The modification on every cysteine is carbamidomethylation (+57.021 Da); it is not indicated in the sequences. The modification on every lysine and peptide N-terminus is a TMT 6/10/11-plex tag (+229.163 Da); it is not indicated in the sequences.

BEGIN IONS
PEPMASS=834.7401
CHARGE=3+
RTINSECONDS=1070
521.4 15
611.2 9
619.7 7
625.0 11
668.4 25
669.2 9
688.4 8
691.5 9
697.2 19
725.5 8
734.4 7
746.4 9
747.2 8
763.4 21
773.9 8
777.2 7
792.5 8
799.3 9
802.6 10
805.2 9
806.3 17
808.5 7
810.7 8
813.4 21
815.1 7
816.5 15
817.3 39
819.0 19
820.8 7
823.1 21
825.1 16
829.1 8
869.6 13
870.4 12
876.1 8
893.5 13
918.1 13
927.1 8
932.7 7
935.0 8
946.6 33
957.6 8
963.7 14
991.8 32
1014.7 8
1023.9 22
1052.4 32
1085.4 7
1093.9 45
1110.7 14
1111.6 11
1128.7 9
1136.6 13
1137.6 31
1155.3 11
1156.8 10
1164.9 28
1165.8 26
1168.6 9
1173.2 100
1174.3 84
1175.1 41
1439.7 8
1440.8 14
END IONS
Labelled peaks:
611.2 y7
668.4 y8
725.5 y9
869.6 y11
1110.7 y14
1439.7 y19
991.8 y26++
1093.9 y28++
521.4 b3
893.5 b9
625.0 b13++
697.2 b15++
773.9 b17++
817.3 b18++
918.1 b21++
946.6 b22++
1023.9 b24++
1052.4 b25++
1164.9 b28++
825.1 y21-H2O++
1014.7 b24-H2O++
829.1 prec-H2O+++
1111.6 y14 M+1
Ranked matches:
1. SGFGGSGGGR[Methyl]GGASGPGSGSGGPGGPAGR 85%
2. something unlisted 15%
Elemental formula: C98[13C]4H161N36[15N]O37; Calculated monoisotopic mass: 2501.1959 Da; Order not shown by the fragments: G2-F3, G4-G9, G11-A13, S14-G15, P16-G17, G19-S20, P23-G24, P26-G28

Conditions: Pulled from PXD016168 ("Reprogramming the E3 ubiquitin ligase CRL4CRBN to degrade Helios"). Source species: Homo sapiens. Urea lysis, reduction/alkylation, methanol/chloroform precipitation, LysC/trypsin digestion, TMT 11-plex labelling, high-pH reversed-phase fractionation into 24 pooled fractions; nanoLC 190 min gradient on Orbitrap Fusion Lumos. Sample conditions: run type: fraction series; strain: Jurkat; material: cells; health: T-cell acute lymphoblastic leukemia cell line; time: 4 hours; tmt channels: vehicle (DMSO) x3, ALV1 1 µM, ALV2 1 µM; fraction: 16. Proteins were digested with trypsin. These are CID spectra acquired on Orbitrap Fusion Lumos. The fragment scans are low resolution (about ±0.5 m/z).